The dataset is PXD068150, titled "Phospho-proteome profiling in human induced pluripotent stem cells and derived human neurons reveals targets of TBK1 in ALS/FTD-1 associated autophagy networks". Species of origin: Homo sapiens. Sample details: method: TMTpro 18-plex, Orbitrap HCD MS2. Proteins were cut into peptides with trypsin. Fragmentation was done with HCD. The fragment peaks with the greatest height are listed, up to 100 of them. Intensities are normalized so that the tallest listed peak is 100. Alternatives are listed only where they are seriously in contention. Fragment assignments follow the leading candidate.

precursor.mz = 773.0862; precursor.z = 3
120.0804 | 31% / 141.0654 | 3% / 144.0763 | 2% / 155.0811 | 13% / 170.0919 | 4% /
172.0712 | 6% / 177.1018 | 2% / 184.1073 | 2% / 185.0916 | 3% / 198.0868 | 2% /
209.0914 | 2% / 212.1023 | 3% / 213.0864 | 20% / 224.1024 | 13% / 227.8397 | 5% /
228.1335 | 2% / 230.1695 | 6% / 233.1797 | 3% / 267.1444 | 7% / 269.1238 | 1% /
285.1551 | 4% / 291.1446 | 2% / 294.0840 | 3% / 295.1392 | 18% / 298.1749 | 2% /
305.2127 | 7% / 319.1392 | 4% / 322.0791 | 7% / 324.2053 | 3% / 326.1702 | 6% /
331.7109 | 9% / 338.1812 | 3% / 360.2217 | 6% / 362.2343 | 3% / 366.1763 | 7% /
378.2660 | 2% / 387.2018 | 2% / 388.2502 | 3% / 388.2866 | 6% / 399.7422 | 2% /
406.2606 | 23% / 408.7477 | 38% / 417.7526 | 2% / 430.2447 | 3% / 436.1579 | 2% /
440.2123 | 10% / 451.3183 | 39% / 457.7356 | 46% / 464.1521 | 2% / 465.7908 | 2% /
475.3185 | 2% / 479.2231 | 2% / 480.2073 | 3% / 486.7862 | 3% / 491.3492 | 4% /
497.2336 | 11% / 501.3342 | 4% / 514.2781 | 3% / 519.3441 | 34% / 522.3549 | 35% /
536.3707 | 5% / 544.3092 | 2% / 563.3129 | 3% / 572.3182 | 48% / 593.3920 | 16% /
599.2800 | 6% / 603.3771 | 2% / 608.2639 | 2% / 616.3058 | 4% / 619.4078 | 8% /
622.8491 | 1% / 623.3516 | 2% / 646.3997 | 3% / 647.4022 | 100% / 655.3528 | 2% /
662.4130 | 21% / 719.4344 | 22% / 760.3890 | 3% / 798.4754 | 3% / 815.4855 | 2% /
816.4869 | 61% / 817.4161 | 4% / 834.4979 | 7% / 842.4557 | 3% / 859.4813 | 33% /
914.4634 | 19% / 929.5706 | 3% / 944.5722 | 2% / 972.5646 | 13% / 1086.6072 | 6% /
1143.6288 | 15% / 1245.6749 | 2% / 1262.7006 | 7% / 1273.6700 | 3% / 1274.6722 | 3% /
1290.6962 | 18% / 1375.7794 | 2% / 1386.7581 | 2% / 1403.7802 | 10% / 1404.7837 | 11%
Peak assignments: [(451.3183, "y1"), (522.3549, "y2"), (593.3920, "y3"), (760.3890, "y4"), (817.4161, "y5"), (914.4634, "y6"), (457.7356, "y6++"), (514.2781, "y7++"), (406.2606, "b1"), (519.3441, "b2"), (647.4022, "b3"), (859.4813, "b5"), (972.5646, "b6"), (1086.6072, "b7"), (1143.6288, "b8"), (1290.6962, "b9"), (1403.7802, "b10"), (662.4130, "y4-H3PO4"), (331.7109, "y4-H3PO4++"), (719.4344, "y5-H3PO4"), (360.2217, "y5-H3PO4++"), (816.4869, "y6-H3PO4"), (408.7477, "y6-H3PO4++"), (929.5706, "y7-H3PO4"), (501.3342, "b2-H2O"), (842.4557, "b5-NH3"), (1273.6700, "b9-NH3"), (1386.7581, "b10-NH3"), (378.2660, "a1"), (491.3492, "a2"), (619.4078, "a3"), (944.5722, "a6"), (1262.7006, "a9"), (1375.7794, "a10"), (144.0763, "int NG-CO"), (155.0811, "int PG"), (172.0712, "int NG"), (185.0916, "int PD-CO"), (213.0864, "int PD"), (228.1335, "int LN"), (285.1551, "int LNG"), (319.1392, "int NGF"), (322.0791, "int PGS(+79.97)"), (326.1702, "int PDL"), (440.2123, "int PDLN"), (464.1521, "int PGS(+79.97)AA"), (497.2336, "int PDLNG"), (120.0804, "imm. F"), (305.2127, "cleaved tag"), (1274.6722, "b9-NH3 13C"), (1404.7837, "b10 13C")]
Sequence: (+304.21)-TIQPDLNGFIPGS(+79.97)AAK(+304.21)
Assignment confidence: 0.99
Mods: a TMTpro tag on the N-terminus, phosphorylation on S13 and a TMTpro tag on K16; Error: -0.4 ppm; Cleavages seen: 14 of 15; Protein: RalBP1-associated Eps domain-containing protein 1 (REPS1, Q96D71); Position in protein: 295-310; Species: Homo sapiens; Measured neutral mass: 2316.237 Da; Residues whose order the peaks leave open: P4-D5